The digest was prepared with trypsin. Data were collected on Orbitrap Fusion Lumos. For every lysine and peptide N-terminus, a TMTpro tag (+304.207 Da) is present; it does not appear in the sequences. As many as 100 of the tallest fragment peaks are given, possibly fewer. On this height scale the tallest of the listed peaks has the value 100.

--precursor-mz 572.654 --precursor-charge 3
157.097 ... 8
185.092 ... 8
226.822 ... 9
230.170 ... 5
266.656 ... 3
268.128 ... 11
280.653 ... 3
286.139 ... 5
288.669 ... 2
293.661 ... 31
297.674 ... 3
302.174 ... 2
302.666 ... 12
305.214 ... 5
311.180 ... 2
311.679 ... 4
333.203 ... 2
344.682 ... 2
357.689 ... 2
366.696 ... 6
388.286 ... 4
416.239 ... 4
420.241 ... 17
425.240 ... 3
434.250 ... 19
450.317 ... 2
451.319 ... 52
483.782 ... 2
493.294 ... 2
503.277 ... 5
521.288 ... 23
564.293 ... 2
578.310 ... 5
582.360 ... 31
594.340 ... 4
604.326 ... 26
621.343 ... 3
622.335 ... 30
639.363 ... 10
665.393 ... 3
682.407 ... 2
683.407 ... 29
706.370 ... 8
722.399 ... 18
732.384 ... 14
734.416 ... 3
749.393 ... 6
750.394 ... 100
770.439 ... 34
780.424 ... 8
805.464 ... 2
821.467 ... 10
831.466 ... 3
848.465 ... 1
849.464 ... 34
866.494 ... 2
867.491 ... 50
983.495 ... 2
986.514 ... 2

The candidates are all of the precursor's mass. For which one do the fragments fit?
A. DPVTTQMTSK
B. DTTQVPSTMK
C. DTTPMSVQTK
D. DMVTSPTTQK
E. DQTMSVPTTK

(B)
b and y ions matched to peaks: 3 for A, 12 for B, 4 for C, 2 for D and 2 for E.

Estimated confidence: confident, 99%
Annotated peaks: 157.10 -> int(PS-CO), 185.09 -> int(PS), 268.13 -> int(PST-H2O), 286.14 -> int(PST), 305.21 -> cleaved tag, 333.20 -> y3-H2O++, 420.24 -> b1+, 425.24 -> y5-H2O++, 434.25 -> y5++, 451.32 -> y1+, 483.78 -> y6++, 493.29 -> a2+, 503.28 -> b2-H2O+, 521.29 -> b2+, 582.36 -> y2+, 594.34 -> a3+, 604.33 -> b3-H2O+, 622.34 -> b3+, 665.39 -> y3-H2O+, 683.41 -> y3+, 722.40 -> a4+, 732.38 -> b4-H2O+, 750.39 -> b4+, 770.44 -> y4+, 821.47 -> a5+, 849.46 -> b5+, 867.49 -> y5+